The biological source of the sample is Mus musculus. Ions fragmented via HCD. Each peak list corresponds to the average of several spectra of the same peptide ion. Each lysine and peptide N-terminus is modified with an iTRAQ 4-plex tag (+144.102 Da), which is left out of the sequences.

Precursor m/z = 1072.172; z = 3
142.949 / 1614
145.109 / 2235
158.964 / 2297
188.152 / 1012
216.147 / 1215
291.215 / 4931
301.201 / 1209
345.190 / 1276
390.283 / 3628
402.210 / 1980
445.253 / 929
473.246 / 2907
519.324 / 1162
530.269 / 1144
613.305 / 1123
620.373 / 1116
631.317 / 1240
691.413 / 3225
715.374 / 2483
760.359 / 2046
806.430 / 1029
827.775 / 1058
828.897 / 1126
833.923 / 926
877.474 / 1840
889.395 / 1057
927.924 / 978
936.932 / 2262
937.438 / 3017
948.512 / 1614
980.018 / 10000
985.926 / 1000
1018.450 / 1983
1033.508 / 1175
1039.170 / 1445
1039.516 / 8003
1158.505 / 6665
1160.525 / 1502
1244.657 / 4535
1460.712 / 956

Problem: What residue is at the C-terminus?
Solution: The residue is lysine (K).

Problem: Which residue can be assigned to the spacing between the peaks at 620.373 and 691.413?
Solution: A gap of 71.040 fits alanine (A), residue mass 71.037.

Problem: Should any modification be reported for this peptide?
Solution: Yes. To report: phosphorylation on T11.

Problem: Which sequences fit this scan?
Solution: AEGAGTEEEGT(ph)PKESEPQAAADATEVK, 0.99

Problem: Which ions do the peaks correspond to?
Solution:
  145.109 intact tag
  188.152 a1+
  216.147 b1+
  291.215 y1+
  345.190 b2+
  390.283 y2+
  402.210 b3+
  445.253 a4+
  473.246 b4+
  519.324 y3+
  530.269 b5+
  613.305 b6-H2O+
  620.373 y4+
  631.317 b6+
  691.413 y5+
  715.374 int. PKESE
  760.359 b7+
  806.430 y6+
  828.897 b14-H3PO4++
  877.474 y7+
  889.395 b8+
  936.932 b16-H3PO4++
  937.438 b16-H3PO4++ isotope
  948.512 y8+
  980.018 y16++
  985.926 b16++
  1018.450 b9+
  1039.516 precursor-H3PO4+++
  1158.505 b11-H3PO4+
  1244.657 y11+

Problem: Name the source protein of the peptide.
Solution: Brain acid soluble protein 1 (Basp1, Q91XV3), residues 26 to 52.

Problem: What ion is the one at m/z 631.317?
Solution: The m/z 631.317 peak is b6+, meaning the first 6 residues (AEGAGT), charge 1+.

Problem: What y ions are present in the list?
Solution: y1, y2, y3, y4, y5, y6, y7, y8, y11 and y16.

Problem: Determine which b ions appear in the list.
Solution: b1, b2, b3, b4, b5, b6, b7, b8, b9 and b16.